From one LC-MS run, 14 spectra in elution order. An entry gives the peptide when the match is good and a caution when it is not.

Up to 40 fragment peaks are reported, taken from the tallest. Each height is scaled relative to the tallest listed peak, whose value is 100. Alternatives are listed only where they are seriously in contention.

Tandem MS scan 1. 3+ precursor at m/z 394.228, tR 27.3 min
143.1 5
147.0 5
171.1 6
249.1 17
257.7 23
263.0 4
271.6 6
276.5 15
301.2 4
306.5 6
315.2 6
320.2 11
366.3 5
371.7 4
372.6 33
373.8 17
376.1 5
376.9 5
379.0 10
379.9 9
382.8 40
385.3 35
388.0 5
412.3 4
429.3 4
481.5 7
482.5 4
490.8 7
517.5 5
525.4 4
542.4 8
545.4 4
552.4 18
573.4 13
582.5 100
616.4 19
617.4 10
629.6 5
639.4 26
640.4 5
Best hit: (carb)-KRTLSYIEK 0.50; K(carb)RTLSYIEK 0.35
These differ only in where the modification sits.
Measured neutral mass: 1179.662 Da
Peak identities, assuming the first:
ion	m/z
y1 +K	147.0
y4 +YIE	552.4
y5 +S	639.4
y5^2	320.2
b3 +(carb)-KRT	429.3
b4 +L	542.4
b5 +S	629.6
b3-17	412.3
y4^2 or y2	276.5
y5 iso1	640.4

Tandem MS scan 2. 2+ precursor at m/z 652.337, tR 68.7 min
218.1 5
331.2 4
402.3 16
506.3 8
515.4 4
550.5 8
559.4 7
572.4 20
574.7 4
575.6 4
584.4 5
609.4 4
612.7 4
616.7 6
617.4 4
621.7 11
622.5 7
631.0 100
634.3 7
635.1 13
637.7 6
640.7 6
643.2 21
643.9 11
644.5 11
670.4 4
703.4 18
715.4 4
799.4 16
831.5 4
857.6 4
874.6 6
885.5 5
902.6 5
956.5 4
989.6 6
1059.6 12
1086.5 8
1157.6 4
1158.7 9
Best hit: ADQDK(carb)MGIALAK 0.90
PTMs: carbamylation on K5
Molecular formula: C54H94N16O19S
Monoisotopic mass: 1302.6602 Da
Intensity explained: 38%
Measured neutral mass: 1302.659 Da
Peak identities:
ion	m/z
y2 +AK	218.1
y3 +L	331.2
y4 +A	402.3
y5 +I	515.4
y6 +G	572.4
y7 +M	703.4
y8 +K(carb)	874.6
y9 +D	989.6
y10^2 +Q	559.4
b8	902.6
b10 +AL	1086.5
b11 +A	1157.6
y8-17	857.6
y10-18^2	550.5
b5-17	584.4
b6-17	715.4
b8-17	885.5
b9-17	956.5
parent-18^2	643.2

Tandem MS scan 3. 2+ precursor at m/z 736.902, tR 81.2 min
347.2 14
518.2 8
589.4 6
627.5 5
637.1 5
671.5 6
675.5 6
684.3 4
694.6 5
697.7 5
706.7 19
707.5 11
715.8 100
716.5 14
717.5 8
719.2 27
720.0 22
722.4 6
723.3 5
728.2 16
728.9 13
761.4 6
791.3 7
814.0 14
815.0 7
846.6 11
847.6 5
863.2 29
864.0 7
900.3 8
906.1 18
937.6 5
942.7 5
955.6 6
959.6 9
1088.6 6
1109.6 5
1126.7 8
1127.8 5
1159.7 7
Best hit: EAIAELEQAK(carb)SLK 0.90
PTMs: carbamylation on K10
Molecular formula: C63H109N17O23
Monoisotopic mass: 1471.7882 Da
Intensity explained: 28%
Measured neutral mass: 1471.789 Da
Peak identities:
ion	m/z
y3 +SLK	347.2
y4 +K(carb)	518.2
y5 +A	589.4
y6 +Q	717.5
y7 +E	846.6
y8 +L	959.6
y9 +E	1088.6
y10 +A	1159.7
y11^2 +I	637.1
b6	627.5
b9 +EQA	955.6
b10 +K(carb)	1126.7
y8-17	942.7
b9-18	937.6
b10-17	1109.6
parent-18^2	728.2
y7 iso1	847.6
b10 iso1	1127.8

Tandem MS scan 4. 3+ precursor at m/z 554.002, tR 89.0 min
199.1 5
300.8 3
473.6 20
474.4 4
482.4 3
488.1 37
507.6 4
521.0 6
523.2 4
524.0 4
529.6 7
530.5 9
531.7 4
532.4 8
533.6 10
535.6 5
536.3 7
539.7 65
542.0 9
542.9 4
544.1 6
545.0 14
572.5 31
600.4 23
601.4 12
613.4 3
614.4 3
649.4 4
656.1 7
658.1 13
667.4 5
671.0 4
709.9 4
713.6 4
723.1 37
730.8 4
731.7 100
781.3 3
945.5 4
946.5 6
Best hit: VVFK(carb)GLTIQGITGRK 0.40
Measured neutral mass: 1658.984 Da
Peak identities:
ion	m/z
y11^2	572.5
y12^2 +K(carb)	658.1
y13^2 +F	731.7
y13^3	488.1
y14^2 +V	781.3
b2 +VV	199.1
b11^2	600.4
y6-18	613.4

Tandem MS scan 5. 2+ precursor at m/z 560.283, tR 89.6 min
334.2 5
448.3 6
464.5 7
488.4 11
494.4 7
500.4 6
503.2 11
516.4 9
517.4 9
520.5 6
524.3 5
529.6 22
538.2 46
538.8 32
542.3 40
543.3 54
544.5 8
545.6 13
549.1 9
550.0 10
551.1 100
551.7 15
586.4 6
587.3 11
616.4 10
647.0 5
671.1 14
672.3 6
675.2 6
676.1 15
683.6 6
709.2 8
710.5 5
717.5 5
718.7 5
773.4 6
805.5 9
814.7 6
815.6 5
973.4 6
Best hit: (carb)-ASLEDLTEAK 0.80
Measured neutral mass: 1118.551 Da
Peak identities:
ion	m/z
y4	448.3
y6 +DL	676.1
y7 +E	805.5
y9^2 +SL	503.2
b7	773.4
b9 +EA	973.4
parent-18^2	551.1

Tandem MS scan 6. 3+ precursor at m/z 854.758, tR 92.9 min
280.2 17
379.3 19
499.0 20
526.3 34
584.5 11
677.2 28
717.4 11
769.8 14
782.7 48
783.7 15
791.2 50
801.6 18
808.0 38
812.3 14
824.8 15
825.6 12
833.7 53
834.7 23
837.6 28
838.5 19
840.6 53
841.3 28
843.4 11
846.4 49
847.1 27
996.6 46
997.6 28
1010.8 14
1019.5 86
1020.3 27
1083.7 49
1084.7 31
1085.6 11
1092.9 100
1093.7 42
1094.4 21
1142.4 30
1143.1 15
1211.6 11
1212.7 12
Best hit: (carb)-VHVFPVQEDGSLQSPVSEAAHTGK 0.35
Measured neutral mass: 2561.252 Da
Peak identities:
ion	m/z
y6	584.5
y10	996.6
y10^2	499.0
y11 +S	1083.7
y12 +Q	1211.6
y20^2	1019.5
y21^2 +F	1092.9
y22^2 +V	1142.4
b2 +(carb)-VH	280.2
b3 +V	379.3
b4 +F	526.3
b9	1094.4
y10 iso1	997.6
y11 iso1	1084.7

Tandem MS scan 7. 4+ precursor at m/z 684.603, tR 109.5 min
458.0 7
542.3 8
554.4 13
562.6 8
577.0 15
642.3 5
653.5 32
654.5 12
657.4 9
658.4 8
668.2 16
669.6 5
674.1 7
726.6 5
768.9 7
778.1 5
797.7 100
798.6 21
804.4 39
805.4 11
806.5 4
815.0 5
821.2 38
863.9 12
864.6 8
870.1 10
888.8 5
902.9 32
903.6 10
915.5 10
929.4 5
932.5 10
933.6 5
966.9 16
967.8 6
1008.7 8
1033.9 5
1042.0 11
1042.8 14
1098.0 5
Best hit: (carb)-AARLVVPEEVRWSGPLQFDHEEK 0.70
Measured neutral mass: 2734.383 Da
Peak identities:
ion	m/z
y4	542.3
y5 +D	657.4
y6 +F	804.4
y7 +Q	932.5
y13^2	815.0
y14^2 +V	864.6
y14^3	577.0
y17^2 +PEE	1042.0
b5	554.4
b6 +V	653.5
b9 +PEE	1008.7
b14^2	797.7
b16^2 +PL	902.9
b17^2 +Q	966.9
b21^3	821.2
y7-17	915.5
b6 iso1	654.5
y6 iso1	805.4
y7 iso1	933.6

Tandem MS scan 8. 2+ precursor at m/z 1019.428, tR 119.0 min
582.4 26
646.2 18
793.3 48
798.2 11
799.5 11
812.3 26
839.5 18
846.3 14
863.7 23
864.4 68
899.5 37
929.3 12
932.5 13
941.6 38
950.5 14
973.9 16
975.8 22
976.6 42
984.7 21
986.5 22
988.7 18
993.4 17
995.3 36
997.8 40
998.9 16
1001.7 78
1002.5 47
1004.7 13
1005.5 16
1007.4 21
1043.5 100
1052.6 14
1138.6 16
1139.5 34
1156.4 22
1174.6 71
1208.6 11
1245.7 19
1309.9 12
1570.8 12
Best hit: (carb)-LNMDEFAMGSSTENSAYK 0.90
PTMs: carbamylation on the N-terminus
Molecular formula: C84H128N22O33S2
Monoisotopic mass: 2036.8456 Da
Intensity explained: 55%
Measured neutral mass: 2036.841 Da
Peak identities:
ion	m/z
y5	582.4
y7 +TE	812.3
y8 +S	899.5
y9 +S	986.5
y10 +G	1043.5
y11 +M	1174.6
y12 +A	1245.7
y17^2	941.6
b5	646.2
b6 +F	793.3
b7 +A	864.4
b8 +M	995.3
b9 +G	1052.6
b10 +S	1139.5
b14	1570.8
y17-18^2	932.5
b7-18	846.3
b11-18	1208.6

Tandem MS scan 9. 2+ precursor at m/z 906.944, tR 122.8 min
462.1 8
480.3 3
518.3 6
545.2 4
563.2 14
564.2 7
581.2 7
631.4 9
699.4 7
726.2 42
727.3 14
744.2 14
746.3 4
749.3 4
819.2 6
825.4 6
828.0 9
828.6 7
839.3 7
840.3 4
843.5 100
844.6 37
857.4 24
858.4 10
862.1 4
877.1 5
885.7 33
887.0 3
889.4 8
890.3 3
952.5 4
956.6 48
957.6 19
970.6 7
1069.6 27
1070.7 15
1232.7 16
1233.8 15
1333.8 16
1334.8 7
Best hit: (carb)-DGTYTYLLPDIAYHK 0.85
PTMs: carbamylation on the N-terminus
Molecular formula: C84H121N19O26
Monoisotopic mass: 1811.8730 Da
Intensity explained: 84%
Measured neutral mass: 1811.873 Da
Peak identities:
ion	m/z
y4	518.3
y5 +I	631.4
y6 +D	746.3
y7 +P	843.5
y8 +L	956.6
y9 +L	1069.6
y10 +Y	1232.7
y11 +T	1333.8
y14^2 +GTY	828.0
b4	480.3
b5 +T	581.2
b6 +Y	744.2
b7 +L	857.4
b8 +L	970.6
y7-18	825.4
b4-18	462.1
b5-18	563.2
b6-18	726.2
b7-18	839.3
b8-18	952.5
b6-18 iso1	727.3
b7-18 iso1	840.3
y7 iso1	844.6
b7 iso1	858.4
y8 iso1	957.6
y9 iso1	1070.7
y10 iso1	1233.8
y11 iso1	1334.8

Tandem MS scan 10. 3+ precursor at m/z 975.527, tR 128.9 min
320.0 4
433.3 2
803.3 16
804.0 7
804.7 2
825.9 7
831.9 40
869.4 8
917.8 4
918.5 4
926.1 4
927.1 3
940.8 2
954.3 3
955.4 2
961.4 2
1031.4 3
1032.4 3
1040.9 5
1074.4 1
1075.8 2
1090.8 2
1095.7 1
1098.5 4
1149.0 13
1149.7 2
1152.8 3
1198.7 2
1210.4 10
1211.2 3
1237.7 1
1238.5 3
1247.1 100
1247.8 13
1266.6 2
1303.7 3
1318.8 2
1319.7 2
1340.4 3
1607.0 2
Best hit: (carb)-EFLPVTDQTPALTLHEGNTPLIHLPK 0.35
Measured neutral mass: 2923.559 Da
Peak identities:
ion	m/z
y17^2	926.1
y19^2 +QT	1040.9
y20^2 +D	1098.5
y21^2 +T	1149.0
y23^2 +PV	1247.1
y23^3	831.9
y24^2 +L	1303.7
y24^3	869.4
b2 +(carb)-EF	320.0
b3 +L	433.3
b9	1074.4

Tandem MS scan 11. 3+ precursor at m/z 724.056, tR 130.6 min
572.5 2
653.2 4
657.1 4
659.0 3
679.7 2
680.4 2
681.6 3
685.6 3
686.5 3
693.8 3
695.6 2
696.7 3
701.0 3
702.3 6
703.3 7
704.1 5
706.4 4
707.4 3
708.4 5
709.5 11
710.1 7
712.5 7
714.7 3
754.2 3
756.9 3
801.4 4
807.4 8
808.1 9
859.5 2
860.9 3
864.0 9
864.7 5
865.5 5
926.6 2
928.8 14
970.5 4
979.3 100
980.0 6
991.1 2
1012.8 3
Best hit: (cam)-GVTELTAEERLLHAIFGEK 0.65
Measured neutral mass: 2169.146 Da
Peak identities:
ion	m/z
y7	801.4
y15^2	864.0
y16^2 +E	928.8
y17^2 +T	979.3

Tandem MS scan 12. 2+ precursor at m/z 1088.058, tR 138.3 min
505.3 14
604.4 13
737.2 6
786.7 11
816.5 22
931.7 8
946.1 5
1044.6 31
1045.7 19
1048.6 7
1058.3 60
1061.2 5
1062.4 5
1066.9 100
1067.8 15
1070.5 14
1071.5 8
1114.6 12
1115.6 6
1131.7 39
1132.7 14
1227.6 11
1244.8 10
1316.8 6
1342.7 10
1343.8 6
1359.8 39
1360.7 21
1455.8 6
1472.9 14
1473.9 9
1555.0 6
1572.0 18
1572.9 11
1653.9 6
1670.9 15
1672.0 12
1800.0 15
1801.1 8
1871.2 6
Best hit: (carb)-QLPWREYDIDIVVEATGK 0.75
Measured neutral mass: 2174.101 Da
Peak identities:
ion	m/z
y5	505.3
y6 +V	604.4
y8 +IV	816.5
y9 +D	931.7
y10 +I	1044.6
y16^2	946.1
b8	1131.7
b9 +I	1244.8
b10 +D	1359.8
b11 +I	1472.9
b11^2	737.2
b12 +V	1572.0
b12^2	786.7
b13 +V	1670.9
b14 +E	1800.0
b15 +A	1871.2
b8-17	1114.6
b9-17	1227.6
b10-17	1342.7
b11-17	1455.8
b12-17	1555.0
b13-17	1653.9
y10 iso1	1045.7
b8-17 iso1	1115.6
b8 iso1	1132.7
b10-17 iso1	1343.8
b10 iso1	1360.7
b11 iso1	1473.9
b12 iso1	1572.9
b13 iso1	1672.0
b14 iso1	1801.1

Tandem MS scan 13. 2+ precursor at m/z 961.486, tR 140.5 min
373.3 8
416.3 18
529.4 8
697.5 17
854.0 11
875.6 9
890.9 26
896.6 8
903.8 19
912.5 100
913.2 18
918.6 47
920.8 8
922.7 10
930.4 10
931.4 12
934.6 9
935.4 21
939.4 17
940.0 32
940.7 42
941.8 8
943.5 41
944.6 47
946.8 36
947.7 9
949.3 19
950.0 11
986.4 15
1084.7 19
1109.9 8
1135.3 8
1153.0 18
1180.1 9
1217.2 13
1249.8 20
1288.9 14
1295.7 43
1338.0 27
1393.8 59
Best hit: (carb)-NGVLFVGSTEQIFNPEK 0.30
Measured neutral mass: 1920.957 Da
Peak identities:
ion	m/z
y3 +PEK	373.3
y7	875.6
y11	1249.8
b9	918.6
b12 +EQI	1288.9

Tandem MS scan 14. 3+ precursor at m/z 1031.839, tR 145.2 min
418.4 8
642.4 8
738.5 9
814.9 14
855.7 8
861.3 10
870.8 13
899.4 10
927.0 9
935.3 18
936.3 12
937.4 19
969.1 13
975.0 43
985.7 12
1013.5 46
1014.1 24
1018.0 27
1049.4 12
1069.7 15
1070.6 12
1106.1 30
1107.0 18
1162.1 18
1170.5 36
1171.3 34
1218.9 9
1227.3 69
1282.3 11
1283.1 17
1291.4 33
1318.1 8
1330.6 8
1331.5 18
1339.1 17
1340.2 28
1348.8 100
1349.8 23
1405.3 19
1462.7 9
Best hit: (carb)-ELLDQLENAGVEIRGDELVC(cam)ELHPSSK 0.35
Measured neutral mass: 3092.495 Da
Peak identities:
ion	m/z
y4	418.4
y15^2	870.8
y16^2 +E	935.3
y18^2 +GV	1013.5
y21^2 +ENA	1170.5
y24^3 +DQL	899.4
b5	642.4
b6-17	738.5
b23^2 or y24-18^2	1339.1

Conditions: Species sampled: Bacillus subtilis subsp. subtilis str. 168. Experimental condition: strain: 168 trp+; material: cells; extract: Lys-C digest; method: LTQ Orbitrap Elite, CID. Fragmentation was done with CID. Fragment tolerance: 0.5 m/z.